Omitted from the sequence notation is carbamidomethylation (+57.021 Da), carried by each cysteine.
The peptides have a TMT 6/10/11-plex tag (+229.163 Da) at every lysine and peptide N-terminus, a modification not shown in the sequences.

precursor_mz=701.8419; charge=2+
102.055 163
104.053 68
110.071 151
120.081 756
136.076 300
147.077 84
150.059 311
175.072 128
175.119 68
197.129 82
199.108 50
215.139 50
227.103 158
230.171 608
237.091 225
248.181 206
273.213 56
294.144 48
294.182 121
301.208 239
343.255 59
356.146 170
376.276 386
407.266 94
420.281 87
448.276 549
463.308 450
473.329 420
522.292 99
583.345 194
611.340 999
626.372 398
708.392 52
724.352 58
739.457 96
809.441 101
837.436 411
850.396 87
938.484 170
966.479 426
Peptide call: AFYPEEISSM
Conf.: 99%
Could also be: n/a
Modified residues: only the fixed ones
Monoisotopic mass: 1401.6689 Da
Precursor error: +0.2 ppm
Bond coverage: 8 of 9
Measured neutral mass: 1401.669 Da
Termini: one end was not made by the enzyme
Order taken from the database: I7-S8
Peaks accounted for: 102.055 [Imm-E], 104.053 [Imm-M], 120.081 [Imm-F], 136.076 [Imm-Y], 147.077 [internal SS-28], 150.059 [y1], 175.072 [internal SS], 199.108 [internal PE-28], 227.103 [internal PE], 230.171 [whole tag], 237.091 [y2], 273.213 [a1], 301.208 [b1], 356.146 [internal PEE], 420.281 [a2], 448.276 [b2], 583.345 [a3], 611.340 [b3], 708.392 [b4], 809.441 [a5], 837.436 [b5], 938.484 [a6], 966.479 [b6]

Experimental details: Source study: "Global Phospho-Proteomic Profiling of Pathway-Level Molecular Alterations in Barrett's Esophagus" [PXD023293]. Sample origin: Homo sapiens. The enzyme used for digestion was trypsin. Which instrument? Q Exactive HF-X. Processing: isotope clusters collapsed and converted to charge 1; other peaks left as measured.